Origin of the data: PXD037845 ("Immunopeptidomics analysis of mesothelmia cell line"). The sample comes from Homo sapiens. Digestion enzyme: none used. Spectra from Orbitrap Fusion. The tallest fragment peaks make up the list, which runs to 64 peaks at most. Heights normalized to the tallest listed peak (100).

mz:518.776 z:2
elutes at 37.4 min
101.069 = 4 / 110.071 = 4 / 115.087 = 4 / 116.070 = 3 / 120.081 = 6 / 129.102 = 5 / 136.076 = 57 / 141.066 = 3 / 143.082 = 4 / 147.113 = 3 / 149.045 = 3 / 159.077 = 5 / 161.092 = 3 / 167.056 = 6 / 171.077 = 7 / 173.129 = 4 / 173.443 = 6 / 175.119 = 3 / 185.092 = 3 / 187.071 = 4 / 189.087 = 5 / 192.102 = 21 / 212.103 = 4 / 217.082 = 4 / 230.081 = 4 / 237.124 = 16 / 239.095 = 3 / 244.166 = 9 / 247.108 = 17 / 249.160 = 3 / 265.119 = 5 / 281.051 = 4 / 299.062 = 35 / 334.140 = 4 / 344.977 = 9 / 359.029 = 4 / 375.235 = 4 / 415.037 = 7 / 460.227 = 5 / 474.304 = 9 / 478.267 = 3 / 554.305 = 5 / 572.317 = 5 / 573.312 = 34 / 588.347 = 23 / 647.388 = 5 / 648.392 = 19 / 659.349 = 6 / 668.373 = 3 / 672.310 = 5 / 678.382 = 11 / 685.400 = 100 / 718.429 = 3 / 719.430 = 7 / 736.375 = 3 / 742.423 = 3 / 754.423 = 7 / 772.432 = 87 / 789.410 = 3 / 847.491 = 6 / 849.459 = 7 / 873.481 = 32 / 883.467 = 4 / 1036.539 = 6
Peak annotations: 375.235 (y3); 474.304 (y4); 588.347 (y5); 685.400 (y6); 772.432 (y7); 873.481 (y8); 265.119 (b2); 668.373 (y6-17); 754.423 (y7-18); 247.108 (b2-18); 334.140 (b3-18); 237.124 (a2); 1036.539 (parent); 161.092 (TS-28 internal); 171.077 (TS-18 internal); 185.092 (SP internal); 189.087 (TS internal); 212.103 (PN internal); 554.305 (PNVRS internal); 136.076 (immonium Y)
Hits:
  YTSPNVRSL, probability 99%
Modifications: none; Elemental formula: C45H73N13O15; Monoisotopic mass: 1035.5349 Da; Share of listed intensity explained: 57%; Cleavages seen: 6 of 8